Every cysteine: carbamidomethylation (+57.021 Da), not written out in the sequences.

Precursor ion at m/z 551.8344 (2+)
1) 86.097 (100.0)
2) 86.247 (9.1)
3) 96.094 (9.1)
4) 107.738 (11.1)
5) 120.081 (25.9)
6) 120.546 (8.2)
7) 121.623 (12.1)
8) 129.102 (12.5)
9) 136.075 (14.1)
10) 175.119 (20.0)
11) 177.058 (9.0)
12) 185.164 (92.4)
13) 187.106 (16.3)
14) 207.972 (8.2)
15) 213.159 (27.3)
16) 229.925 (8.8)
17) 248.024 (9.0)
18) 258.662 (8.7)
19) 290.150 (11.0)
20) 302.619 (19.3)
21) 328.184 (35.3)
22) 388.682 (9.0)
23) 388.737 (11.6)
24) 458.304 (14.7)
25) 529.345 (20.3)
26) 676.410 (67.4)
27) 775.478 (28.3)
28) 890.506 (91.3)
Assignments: y1 +R = 175.119 | y4 +ALV = 458.304 | y5 +A = 529.345 | y6 +F = 676.410 | y7 +V = 775.478 | y8 +D = 890.506 | b2 +LV = 213.159 | b3 +D = 328.184 | a2 = 185.164 | int. FAA = 290.150 | imm. L/I = 86.097 | imm. F = 120.081
Best match: LVDVFAALVR (prob. 0.99)
Modifications: none
Elemental formula: C52H87N13O13
Precursor mass error: -0.3 ppm
Precursor neutral mass: 1101.654 Da

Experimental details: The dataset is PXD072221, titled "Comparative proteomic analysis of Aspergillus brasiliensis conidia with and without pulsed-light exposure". Taxonomy: Aspergillus brasiliensis CBS 101740. The sample: strain: CBS 101740; material: conidia; treatment: pulsed light; dose: 1.24 J/cm2. Enzyme used for proteolysis: trypsin. Instrument used: Q Exactive HF.